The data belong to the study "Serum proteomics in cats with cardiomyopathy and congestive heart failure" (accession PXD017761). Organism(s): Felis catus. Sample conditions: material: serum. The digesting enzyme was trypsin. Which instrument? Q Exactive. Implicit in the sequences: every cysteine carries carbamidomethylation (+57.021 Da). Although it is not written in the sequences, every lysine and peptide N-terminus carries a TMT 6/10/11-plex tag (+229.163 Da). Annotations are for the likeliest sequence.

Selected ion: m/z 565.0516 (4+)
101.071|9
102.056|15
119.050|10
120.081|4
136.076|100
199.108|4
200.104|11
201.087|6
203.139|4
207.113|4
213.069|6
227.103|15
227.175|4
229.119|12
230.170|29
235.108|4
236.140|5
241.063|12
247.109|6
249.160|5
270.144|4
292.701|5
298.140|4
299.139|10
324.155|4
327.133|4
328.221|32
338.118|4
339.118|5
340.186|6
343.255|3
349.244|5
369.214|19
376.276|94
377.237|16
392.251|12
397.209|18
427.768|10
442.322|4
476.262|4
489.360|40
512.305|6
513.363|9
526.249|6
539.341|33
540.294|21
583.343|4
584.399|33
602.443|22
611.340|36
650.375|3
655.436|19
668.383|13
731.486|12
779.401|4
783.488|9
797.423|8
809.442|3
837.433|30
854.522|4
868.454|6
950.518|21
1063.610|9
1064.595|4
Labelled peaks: 376.276 y1 +K, 539.341 y2 +Y, 668.383 y3 +E, 797.423 y4 +E, 868.454 y5 +A, 377.237 b1 +F, 611.340 b3 +YA, 837.433 b5 +PE, 950.518 b6 +L, 1063.610 b7 +L, 650.375 y3-H2O, 349.244 a1, 512.305 a2, 583.343 a3, 809.442 a5, 199.108 PE-CO internal, 201.087 AE internal, 207.113 YA-CO internal, 227.103 PE internal, 227.175 LL internal, 235.108 YA internal, 298.140 APE internal, 299.139 YY-CO internal, 327.133 YY internal, 340.186 PEL internal, 779.401 PELLYY internal, 102.056 E immonium, 120.081 F immonium, 136.076 Y immonium, 230.170 whole tag
Likeliest peptide: FYAPELLYYAEEYK (secure, 99%)
Monoisotopic mass: 2256.1760 Da | Precursor error: +0.6 ppm | Bond coverage: 10 of 13 | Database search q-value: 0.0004 | Source protein: Albumin (ALB, P49064) | Position in protein: 173-186 | Observed mass: 2256.177 Da | Cleavage: one end was not made by the enzyme | Order not shown by the fragments: Y2-A3, P4-E5